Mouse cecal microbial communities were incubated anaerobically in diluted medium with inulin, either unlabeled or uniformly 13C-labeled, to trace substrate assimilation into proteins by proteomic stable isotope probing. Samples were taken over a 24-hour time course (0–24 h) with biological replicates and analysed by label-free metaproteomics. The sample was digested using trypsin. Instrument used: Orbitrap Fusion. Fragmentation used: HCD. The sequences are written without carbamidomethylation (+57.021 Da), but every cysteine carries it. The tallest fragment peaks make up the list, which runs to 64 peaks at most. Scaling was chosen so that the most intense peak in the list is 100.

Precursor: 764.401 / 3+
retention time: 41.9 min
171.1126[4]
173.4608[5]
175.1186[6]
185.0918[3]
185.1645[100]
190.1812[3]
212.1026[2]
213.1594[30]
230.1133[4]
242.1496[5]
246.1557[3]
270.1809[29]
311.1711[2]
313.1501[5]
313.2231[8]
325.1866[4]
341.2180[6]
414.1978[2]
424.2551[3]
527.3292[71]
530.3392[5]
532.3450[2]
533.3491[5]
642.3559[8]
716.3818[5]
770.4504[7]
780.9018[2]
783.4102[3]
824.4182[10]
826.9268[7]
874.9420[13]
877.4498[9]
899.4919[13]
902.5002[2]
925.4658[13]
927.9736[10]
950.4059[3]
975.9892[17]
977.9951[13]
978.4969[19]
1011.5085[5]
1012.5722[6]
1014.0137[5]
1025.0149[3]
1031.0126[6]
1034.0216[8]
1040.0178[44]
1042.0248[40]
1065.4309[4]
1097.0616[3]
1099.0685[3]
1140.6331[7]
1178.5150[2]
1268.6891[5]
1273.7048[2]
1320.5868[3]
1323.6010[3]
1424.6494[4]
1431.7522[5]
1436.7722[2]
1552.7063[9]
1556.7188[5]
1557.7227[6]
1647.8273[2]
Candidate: VIGATTTSEYQQIEKDPALAR
How sure: 99%
Mods: none | Molecular formula: C99H163N27O35 | Bonds covered: 17 of 20 | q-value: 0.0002 | Precursor neutral mass: 2290.181 Da | Stretches of unproven order: V1-I2, P17-L19
Peak assignments:
  171.1126 internal-IG
  175.1186 y1
  185.1645 a2
  212.1026 internal-GAT-18
  213.1594 b2
  230.1133 internal-GAT
  242.1496 internal-QI
  246.1557 y2
  270.1809 b3
  313.2231 a4
  341.2180 b4
  424.2551 b5-18
  527.3292 y5
  642.3559 y6
  716.3818 y12^2+
  770.4504 y7
  780.9018 y13^2+
  824.4182 y14^2+
  874.9420 y15^2+
  899.4919 y8
  925.4658 y16^2+
  975.9892 y17^2+
  1011.5085 y18^2+
  1012.5722 y9
  1031.0126 y19-18^2+
  1040.0178 y19^2+
  1140.6331 y10
  1268.6891 y11
  1431.7522 y12
  1647.8273 y14